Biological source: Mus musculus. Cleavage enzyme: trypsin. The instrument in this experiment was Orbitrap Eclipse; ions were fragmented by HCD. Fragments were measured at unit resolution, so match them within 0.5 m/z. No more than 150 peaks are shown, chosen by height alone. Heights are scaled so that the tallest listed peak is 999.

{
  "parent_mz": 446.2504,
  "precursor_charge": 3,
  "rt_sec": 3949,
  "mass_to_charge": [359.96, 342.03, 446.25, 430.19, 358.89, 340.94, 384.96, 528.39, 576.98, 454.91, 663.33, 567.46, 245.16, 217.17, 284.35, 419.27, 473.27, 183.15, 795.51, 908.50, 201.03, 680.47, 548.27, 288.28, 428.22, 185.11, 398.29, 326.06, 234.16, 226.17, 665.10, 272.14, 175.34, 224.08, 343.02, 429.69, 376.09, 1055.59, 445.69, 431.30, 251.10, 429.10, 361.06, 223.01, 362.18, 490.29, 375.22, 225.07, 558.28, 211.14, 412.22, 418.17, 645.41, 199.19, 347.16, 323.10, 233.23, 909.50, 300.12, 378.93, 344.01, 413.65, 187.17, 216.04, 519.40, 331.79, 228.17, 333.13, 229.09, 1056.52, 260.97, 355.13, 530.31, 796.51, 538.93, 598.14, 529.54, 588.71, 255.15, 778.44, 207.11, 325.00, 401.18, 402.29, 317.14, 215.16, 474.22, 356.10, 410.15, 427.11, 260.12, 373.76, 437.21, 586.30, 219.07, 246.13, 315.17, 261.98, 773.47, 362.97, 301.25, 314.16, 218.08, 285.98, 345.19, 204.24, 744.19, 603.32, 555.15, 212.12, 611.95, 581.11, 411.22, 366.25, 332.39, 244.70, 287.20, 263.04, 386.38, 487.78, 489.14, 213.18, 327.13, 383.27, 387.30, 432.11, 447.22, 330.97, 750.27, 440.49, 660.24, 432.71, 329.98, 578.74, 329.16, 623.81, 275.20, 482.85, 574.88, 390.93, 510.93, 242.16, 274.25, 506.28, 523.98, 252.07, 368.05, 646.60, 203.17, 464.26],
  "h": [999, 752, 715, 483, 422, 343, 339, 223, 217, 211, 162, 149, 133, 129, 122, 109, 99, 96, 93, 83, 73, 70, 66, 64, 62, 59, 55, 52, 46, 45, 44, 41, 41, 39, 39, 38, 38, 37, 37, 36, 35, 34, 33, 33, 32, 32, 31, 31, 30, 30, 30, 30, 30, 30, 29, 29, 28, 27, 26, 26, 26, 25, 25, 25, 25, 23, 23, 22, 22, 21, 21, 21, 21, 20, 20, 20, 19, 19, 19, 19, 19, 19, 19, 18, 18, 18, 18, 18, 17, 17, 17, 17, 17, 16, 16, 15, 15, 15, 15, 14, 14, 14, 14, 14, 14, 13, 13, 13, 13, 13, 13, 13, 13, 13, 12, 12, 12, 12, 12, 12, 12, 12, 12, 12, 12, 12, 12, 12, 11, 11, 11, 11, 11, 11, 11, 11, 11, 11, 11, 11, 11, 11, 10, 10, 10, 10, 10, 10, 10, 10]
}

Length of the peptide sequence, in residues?
The peptide has 12 residues.

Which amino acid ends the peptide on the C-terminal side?
It is arginine (R).

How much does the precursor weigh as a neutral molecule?
In daltons, 1335.729, from (m/z − 1.00728) × 3.

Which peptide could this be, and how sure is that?
ALPFLDLHGTPR
P(correct): 99%

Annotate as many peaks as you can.
175.34 (y_1); 430.19 (y_4); 567.46 (y_5); 284.35 (y_5++); 680.47 (y_6); 340.94 (y_6++); 795.51 (y_7); 398.29 (y_7++); 908.50 (y_8); 1055.59 (y_9); 528.39 (y_9++); 576.98 (y_10++); 384.96 (y_10+++); 185.11 (b_2); 431.30 (y_4 iso1); 796.51 (y_7 iso1); 909.50 (y_8 iso1); 1056.52 (y_9 iso1)

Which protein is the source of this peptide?
Negative elongation factor B (Nelfb, Q8C4Y3), residues 47 to 58.

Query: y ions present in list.
y1, y4, y5, y6, y7, y8, y9 and y10.